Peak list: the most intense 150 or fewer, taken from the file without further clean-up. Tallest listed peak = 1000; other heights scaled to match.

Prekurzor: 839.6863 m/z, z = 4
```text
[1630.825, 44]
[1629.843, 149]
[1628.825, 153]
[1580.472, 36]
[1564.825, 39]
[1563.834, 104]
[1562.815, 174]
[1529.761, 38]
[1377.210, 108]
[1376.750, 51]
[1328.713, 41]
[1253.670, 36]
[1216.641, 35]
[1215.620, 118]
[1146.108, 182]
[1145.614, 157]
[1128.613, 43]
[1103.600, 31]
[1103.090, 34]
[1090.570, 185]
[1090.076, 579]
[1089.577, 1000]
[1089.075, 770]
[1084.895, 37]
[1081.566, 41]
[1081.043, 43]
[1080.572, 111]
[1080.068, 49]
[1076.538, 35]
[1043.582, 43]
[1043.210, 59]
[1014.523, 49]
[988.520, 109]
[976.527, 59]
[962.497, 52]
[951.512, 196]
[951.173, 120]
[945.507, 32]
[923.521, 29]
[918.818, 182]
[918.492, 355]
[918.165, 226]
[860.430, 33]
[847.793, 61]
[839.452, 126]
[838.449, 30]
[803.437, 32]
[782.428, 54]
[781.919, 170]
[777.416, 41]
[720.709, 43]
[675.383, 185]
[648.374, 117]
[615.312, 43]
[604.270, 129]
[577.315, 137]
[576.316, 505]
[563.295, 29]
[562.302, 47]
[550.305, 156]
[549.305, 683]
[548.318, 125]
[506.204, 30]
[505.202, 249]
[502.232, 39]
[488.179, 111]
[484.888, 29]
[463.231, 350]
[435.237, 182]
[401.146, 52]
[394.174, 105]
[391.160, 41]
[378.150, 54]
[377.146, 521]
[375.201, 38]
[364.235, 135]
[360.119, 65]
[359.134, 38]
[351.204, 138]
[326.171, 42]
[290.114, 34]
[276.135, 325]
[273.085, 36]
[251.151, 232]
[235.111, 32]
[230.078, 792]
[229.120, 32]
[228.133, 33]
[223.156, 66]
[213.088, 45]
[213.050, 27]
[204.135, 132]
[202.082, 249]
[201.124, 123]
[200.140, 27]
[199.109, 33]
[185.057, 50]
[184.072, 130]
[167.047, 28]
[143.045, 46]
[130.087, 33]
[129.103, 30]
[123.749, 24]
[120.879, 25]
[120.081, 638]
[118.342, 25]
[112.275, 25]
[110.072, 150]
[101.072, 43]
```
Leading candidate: NDFQVPDLHIPEFQLPHISHTIEVPTFGK
Assignment confidence: very high, 99%
Calculated monoisotopic mass: 3354.7037 Da
Cleavages seen: 15 of 28
Taxon: Homo sapiens
Stretches of unproven order: N1-D2, P6-H9, P11-L15, P16-H17, H20-I22, P25-T26, G28-K29
Peaks accounted for: y2 +GK at 204.14, y3 +F at 351.20, y5 +PT at 549.31, y6 +V at 648.37, y7 +E at 777.42, y10 +HTI at 1128.61, y11 +S at 1215.62, y12 +I at 1328.71, y14 +PH at 1562.82, y14++ at 781.92, y19++ at 1089.08, y20++ +I at 1145.61, y24++ at 1376.75, y24+++ at 918.17, y25+++ +V at 951.17, b2 +ND at 230.08, b3 +F at 377.15, b4 +Q at 505.20, b5 +V at 604.27, b17++ at 1014.52, b22+++ at 860.43, y1-H2O at 129.10, y1-NH3 at 130.09, y19-H2O++ at 1080.07, y19-NH3++ at 1080.57, b2-NH3 at 213.05, b3-H2O at 359.13, b3-NH3 at 360.12, b4-NH3 at 488.18, a2 at 202.08, internal PT at 199.11, internal QV-CO at 200.14, internal IS at 201.12, internal PD at 213.09, internal LH-CO at 223.16, internal QV at 228.13, internal DL at 229.12, internal LH at 251.15, internal FQ at 276.14, internal PDL at 326.17, internal LHI at 364.24, internal FQV at 375.20, internal DFQ at 391.16, internal PHIS at 435.24, internal PDLH at 463.23, internal PEFQ at 502.23, internal PDLHI at 576.32, internal PEFQL at 615.31, immonium Q at 101.07, immonium H at 110.07, immonium F at 120.08, b3 13C at 378.15, b4 13C at 506.20, y5 13C at 550.31, internal PDLHI 13C at 577.32, y24+++ 13C at 918.49, y24+++ 13C2 at 918.82, y25+++ 13C at 951.51, y19++ 13C at 1089.58, y19++ 13C2 at 1090.08, y19++ 13C3 at 1090.57, y20++ 13C at 1146.11

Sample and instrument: The sample comes from Homo sapiens. Sample details: material: serum. The peptide ions were fragmented by HCD.